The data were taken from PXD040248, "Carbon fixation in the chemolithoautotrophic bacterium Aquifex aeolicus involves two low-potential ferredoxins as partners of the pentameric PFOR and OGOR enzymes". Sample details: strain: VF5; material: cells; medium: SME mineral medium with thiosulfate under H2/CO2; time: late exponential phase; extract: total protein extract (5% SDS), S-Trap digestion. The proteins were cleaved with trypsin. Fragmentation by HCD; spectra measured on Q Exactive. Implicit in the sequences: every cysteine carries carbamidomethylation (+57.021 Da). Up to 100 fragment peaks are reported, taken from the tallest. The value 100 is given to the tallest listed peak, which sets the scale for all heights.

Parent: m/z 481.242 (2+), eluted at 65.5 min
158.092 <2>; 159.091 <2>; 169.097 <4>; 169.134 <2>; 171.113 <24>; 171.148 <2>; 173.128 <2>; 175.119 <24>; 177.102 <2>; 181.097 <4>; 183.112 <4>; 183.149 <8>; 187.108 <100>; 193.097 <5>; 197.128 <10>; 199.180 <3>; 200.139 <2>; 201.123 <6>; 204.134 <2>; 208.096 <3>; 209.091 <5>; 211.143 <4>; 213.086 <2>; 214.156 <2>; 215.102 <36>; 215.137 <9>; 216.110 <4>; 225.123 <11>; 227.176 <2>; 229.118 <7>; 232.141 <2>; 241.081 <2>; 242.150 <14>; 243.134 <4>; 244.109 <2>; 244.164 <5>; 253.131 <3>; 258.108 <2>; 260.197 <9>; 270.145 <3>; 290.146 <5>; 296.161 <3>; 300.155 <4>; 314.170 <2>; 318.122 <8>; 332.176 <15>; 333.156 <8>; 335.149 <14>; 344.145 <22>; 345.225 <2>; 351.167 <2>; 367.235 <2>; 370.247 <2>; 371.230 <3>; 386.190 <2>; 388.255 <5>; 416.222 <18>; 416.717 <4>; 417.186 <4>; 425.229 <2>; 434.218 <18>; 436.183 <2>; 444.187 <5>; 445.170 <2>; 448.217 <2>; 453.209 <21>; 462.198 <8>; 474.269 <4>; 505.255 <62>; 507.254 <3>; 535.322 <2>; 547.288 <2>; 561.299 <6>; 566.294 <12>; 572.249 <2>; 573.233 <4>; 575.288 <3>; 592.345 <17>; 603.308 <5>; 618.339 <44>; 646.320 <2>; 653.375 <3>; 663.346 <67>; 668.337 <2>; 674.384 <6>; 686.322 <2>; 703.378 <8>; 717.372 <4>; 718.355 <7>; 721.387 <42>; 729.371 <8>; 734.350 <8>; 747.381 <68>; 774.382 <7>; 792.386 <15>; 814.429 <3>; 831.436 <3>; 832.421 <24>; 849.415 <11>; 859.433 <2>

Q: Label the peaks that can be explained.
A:
m/z 158.092: y1-NH3
m/z 171.113: AV internal
m/z 175.119: y1
m/z 187.108: a2
m/z 201.123: VE-CO internal
m/z 215.102: b2
m/z 215.137: EI-CO internal
m/z 225.123: EI-H2O internal
m/z 229.118: VE internal
m/z 243.134: EI internal
m/z 253.131: y4++
m/z 296.161: EIA-H2O internal
m/z 314.170: EIA internal
m/z 318.122: y2-NH3
m/z 335.149: y2
m/z 344.145: b3
m/z 417.186: y3-NH3
m/z 434.218: y3
m/z 505.255: y4
m/z 618.339: y5
m/z 729.371: y6-H2O
m/z 747.381: y6

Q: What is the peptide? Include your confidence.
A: DVEIAVCR - very strong, 99%

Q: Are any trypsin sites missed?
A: No missed sites.

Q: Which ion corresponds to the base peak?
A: It is a2 at m/z 187.108: the first 2 residues (DV), charge 1+, minus CO.